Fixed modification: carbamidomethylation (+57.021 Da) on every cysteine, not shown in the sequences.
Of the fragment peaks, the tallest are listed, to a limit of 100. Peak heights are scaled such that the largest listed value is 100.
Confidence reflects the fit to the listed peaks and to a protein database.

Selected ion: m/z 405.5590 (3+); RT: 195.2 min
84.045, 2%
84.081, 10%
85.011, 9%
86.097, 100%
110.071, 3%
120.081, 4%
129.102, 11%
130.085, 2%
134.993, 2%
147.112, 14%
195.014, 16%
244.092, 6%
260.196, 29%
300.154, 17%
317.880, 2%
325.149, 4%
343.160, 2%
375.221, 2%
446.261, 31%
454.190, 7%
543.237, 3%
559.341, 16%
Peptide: ENVEALIADLK
Confidence in the match: 99%
Modifications: none; Molecular formula: C53H91N13O19; Precursor error: -0.2 ppm; Matched intensity: 88%; Backbone bonds with an ion: 8 of 10; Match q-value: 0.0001; Protein match: Large ribosomal subunit protein uL1 (rplA, Q88QP4); Location: 187-197; Measured neutral mass: 1213.655 Da; Order not fixed by the main ion series: E1-N2, E4-A5
Fragment assignments: 147.112 [y1], 260.196 [y2], 375.221 [y3], 446.261 [y4], 559.341 [y5], 244.092 [b2], 343.160 [b3], 543.237 [b5], 129.102 [y1-H2O], 130.085 [y1-NH3], 325.149 [b3-H2O], 454.190 [b4-H2O], 300.154 [VEA internal], 84.045 [imm E-H2O], 84.081 [imm K-NH3], 86.097 [imm L/I]

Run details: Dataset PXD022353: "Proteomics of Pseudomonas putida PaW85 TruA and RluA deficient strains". Derived from Pseudomonas putida KT2440. Experimental condition: strain: PaW85 (KT2440 isogenic); material: whole cells; genotype: truA deletion; medium: M9 glucose + casamino acids; time: mid-log phase. Proteins were cut into peptides with trypsin. Acquisition instrument: LTQ Orbitrap XL.